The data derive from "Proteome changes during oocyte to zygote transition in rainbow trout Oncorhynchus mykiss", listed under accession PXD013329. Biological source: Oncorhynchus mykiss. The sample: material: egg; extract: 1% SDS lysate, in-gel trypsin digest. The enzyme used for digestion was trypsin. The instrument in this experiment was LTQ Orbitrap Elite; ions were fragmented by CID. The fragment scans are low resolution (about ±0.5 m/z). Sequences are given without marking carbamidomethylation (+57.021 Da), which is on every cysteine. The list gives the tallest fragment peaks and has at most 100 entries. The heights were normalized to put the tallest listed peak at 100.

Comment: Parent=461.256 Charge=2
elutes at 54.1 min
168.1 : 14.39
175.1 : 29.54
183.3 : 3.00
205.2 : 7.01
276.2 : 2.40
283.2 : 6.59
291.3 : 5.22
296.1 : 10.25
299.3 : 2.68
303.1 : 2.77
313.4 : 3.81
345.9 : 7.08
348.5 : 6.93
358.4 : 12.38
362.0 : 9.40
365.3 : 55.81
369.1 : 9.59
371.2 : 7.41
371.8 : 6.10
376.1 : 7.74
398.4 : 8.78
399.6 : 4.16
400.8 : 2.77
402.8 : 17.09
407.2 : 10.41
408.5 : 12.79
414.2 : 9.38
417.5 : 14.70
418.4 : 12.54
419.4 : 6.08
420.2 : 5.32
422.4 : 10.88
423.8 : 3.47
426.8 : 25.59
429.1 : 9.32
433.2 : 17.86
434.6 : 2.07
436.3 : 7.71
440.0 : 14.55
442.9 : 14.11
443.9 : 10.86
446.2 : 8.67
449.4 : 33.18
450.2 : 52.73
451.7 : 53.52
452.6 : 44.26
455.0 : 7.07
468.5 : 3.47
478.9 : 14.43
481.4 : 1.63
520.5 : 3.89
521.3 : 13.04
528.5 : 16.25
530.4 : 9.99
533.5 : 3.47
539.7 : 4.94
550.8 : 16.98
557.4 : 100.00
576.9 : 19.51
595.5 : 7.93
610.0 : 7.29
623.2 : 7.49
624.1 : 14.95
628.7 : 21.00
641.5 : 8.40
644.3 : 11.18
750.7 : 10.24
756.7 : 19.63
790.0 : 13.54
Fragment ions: 365.3 y3+, 436.3 y4+, 468.5 b5-H2O+, 557.4 b6+, 628.7 b7+, 756.7 b8+
First choice: LTSALAAQF
Conf.: probable
Mods: none
Chemical formula: C42H68N10O13
Monoisotopic mass: 920.4967 Da
Matched intensity: 22%
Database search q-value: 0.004
Observed mass: 920.497 Da
Cleavage: one end was not made by the enzyme
Order not shown by the fragments: L1-L5